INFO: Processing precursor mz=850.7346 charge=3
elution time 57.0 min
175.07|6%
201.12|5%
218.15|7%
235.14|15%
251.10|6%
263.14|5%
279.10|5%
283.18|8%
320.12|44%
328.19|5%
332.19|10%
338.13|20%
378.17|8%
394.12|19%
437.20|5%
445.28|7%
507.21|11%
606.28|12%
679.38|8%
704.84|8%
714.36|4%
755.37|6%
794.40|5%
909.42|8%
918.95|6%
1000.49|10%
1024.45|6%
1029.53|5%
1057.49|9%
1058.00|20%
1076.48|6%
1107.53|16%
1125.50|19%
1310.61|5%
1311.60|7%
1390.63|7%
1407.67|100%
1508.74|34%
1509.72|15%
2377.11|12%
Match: SSYVDYDLVTPGKTDDDAYLNAK (99%)
PTMs: none; Molecular formula: C112H168N26O42; Calculated monoisotopic mass: 2549.1809 Da; Explained intensity: 80%; Bond coverage: 13 of 22; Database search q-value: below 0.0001; Source protein: Fimbrin (SMACR_06170, A0A8S8ZRL9); Residues: 584-606; Organism: Sordaria macrospora; Precursor neutral mass: 2549.182 Da; Residues the ladder does not order: S1-Y3, D5-V9, G12-K13, A18-Y19, A22-K23
Interpreted peaks: y2-NH3 at 201.12, y2 at 218.15, internal YV-CO at 235.14, internal SY at 251.10, internal YV at 263.14, internal DY at 279.10, internal PGK at 283.18, b3-H2O at 320.12, internal DLV at 328.19, y3 at 332.19, b3 at 338.13, internal YVD at 378.17, internal DYD at 394.12, b4 at 437.20, y4 at 445.28, internal DYDL at 507.21, y6 at 679.38, b13-NH3++ at 704.84, b14-NH3++ at 755.37, y7 at 794.40, y8 at 909.42, y9 at 1024.45, y19++ at 1057.49, y10 at 1125.50, y12 at 1310.61, y13-NH3 at 1390.63, y13 at 1407.67, y14 at 1508.74, b14-NH3 at 1509.72

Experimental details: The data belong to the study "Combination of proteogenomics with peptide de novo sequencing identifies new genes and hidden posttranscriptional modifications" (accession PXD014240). Sample origin: Sordaria macrospora. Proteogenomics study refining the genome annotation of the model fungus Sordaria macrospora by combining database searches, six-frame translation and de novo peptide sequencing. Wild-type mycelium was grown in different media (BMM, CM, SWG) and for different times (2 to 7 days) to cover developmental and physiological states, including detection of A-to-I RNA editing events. Protease for the digest: trypsin.